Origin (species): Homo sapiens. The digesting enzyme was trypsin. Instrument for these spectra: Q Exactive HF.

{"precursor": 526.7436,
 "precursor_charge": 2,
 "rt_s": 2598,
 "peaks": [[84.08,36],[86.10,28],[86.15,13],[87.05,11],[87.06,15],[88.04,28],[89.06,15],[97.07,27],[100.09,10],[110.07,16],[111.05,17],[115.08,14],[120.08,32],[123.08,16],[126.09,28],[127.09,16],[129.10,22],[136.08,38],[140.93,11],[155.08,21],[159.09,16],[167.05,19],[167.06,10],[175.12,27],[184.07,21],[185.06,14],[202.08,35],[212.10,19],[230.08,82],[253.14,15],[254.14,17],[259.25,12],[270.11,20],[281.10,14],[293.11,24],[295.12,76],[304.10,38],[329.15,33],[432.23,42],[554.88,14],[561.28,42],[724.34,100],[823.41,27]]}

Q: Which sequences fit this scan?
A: NDVYEWAR
Reliability: 99%
Alternatives: -

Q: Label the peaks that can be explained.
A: 87.06 (a1), 88.04 (imm D), 136.08 (imm Y), 159.09 (imm W), 175.12 (y1), 202.08 (a2), 230.08 (b2), 293.11 (internal YE), 329.15 (b3), 432.23 (y3), 561.28 (y4), 724.34 (y5), 823.41 (y6)